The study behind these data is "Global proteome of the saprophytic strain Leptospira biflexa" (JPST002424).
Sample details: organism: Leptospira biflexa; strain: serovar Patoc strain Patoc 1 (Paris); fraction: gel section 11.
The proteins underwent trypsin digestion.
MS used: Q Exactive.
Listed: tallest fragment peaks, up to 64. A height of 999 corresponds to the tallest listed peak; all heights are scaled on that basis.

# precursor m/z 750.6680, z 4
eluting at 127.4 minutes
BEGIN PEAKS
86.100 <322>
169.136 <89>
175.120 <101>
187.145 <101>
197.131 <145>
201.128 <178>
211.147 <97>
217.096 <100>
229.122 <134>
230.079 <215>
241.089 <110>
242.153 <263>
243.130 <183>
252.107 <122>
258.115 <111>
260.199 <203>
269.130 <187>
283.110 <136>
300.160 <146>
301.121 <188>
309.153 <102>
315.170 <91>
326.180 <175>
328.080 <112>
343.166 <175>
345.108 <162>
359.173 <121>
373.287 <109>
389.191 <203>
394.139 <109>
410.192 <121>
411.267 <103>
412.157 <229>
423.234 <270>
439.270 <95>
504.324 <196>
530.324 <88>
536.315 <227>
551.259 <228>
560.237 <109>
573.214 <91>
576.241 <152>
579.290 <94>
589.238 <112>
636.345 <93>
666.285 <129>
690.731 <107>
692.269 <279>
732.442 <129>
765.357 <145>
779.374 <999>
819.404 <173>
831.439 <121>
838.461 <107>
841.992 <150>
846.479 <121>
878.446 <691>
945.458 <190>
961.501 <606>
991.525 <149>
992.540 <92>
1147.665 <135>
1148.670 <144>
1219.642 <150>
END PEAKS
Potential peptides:
1) IQFDSVEVGQTLPPLDIPVIEHANLVR (prob. 0.60)
2) something else (prob. 0.40)
Peak annotations: y1 = 175.120; y7 = 838.461; y10 = 1147.665; y15^2 = 841.992; b2 = 242.153; b7 = 819.404; a1 = 86.100; y10 isotope = 1148.670